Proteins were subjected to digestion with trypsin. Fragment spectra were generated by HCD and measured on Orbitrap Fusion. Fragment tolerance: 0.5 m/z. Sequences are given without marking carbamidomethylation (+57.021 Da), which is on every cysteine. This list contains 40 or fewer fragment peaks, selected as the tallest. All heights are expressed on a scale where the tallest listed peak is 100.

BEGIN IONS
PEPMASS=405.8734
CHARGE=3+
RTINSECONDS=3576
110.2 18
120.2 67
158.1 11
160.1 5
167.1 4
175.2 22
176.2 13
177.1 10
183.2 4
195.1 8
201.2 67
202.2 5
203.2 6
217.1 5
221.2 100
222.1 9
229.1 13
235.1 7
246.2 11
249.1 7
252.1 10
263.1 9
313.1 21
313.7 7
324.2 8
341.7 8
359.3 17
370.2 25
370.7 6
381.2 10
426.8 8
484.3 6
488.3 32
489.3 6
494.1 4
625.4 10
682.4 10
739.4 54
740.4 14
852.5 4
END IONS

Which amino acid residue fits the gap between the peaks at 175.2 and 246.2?
A residue mass of 71.0, that of alanine (A), matches the observed gap of 71.0.

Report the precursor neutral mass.
1214.598 Da [(m/z − 1.00728) × 3].

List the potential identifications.
TFDLGGHEIAR (prob. 99%)

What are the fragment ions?
110.2 (imm. H); 120.2 (imm. F); 158.1 (y1-NH3); 175.2 (y1); 221.2 (a2); 229.1 (y2-NH3); 246.2 (y2); 249.1 (b2); 313.1 (y5 2+); 341.7 (y6 2+); 359.3 (y3); 370.2 (y7 2+); 426.8 (y8 2+); 484.3 (y9 2+); 488.3 (y4); 489.3 (y4 13C); 625.4 (y5); 682.4 (y6); 739.4 (y7); 740.4 (y7 13C); 852.5 (y8)

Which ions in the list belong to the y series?
y1, y2, y3, y4, y5, y6, y7, y8 and y9.